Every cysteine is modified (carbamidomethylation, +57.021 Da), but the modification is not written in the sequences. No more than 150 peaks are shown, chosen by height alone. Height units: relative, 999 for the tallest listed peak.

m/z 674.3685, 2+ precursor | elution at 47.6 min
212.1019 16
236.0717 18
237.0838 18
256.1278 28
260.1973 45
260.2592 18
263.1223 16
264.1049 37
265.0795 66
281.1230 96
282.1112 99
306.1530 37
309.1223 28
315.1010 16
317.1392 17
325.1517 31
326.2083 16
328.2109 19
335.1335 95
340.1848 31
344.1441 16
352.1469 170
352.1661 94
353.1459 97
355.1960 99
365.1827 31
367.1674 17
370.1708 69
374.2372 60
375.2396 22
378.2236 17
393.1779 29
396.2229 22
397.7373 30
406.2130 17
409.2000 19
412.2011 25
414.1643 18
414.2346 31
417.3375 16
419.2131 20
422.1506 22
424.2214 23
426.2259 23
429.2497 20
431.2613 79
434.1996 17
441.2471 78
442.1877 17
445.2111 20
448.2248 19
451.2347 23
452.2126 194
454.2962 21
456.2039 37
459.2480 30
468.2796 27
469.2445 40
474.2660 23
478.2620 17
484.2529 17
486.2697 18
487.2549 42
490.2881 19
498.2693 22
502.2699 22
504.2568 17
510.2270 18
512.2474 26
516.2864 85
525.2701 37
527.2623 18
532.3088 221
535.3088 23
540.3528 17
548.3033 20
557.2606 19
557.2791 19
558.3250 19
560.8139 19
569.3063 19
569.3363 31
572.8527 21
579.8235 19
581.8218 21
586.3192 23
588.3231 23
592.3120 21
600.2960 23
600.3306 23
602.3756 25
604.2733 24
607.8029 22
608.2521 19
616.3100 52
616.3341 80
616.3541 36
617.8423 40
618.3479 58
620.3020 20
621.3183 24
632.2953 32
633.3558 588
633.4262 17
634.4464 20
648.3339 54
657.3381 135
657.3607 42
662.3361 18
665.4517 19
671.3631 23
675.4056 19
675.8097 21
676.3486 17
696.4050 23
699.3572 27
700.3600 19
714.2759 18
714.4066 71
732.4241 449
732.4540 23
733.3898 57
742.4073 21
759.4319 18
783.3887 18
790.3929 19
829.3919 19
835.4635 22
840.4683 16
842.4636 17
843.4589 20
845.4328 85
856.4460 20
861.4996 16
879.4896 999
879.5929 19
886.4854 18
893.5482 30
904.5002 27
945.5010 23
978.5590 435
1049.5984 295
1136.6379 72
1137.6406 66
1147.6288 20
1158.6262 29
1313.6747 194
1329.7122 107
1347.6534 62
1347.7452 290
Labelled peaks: b(2) 212.10; int(PSA) 256.13; y(2) 260.20; b(3)-H2O 281.12; b(3)-NH3 282.11; b(4)-H2O 352.17; b(4)-NH3 353.15; int(PSAV) 355.20; b(4) 370.17; y(3) 374.24; y(3) isotope 375.24; y(4)-NH3 414.23; y(4) 431.26; a(5) 441.25; b(5)-H2O 451.23; b(5)-NH3 452.21; b(5) 469.24; y(5) 532.31; b(6) 616.31; y(6)-NH3 616.33; y(6) 633.36; y(7)-H2O 714.41; y(7) 732.42; y(8) 879.49; y(9) 978.56; y(10) 1049.60; y(11) 1136.64; y(11) isotope 1137.64
Proposed peptides:
#1 NPSAVFVTTGNLK	almost certain, 99%
PTMs: none; Elemental formula: C60H98N16O19; Calculated monoisotopic mass: 1346.7194 Da; Error: +2.2 ppm; Share of listed intensity explained: 54%; Order not fixed by the main ion series: N1-P2, L12-K13

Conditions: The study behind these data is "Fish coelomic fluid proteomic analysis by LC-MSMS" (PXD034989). Peptides were generated by digestion with trypsin. Run on timsTOF Pro.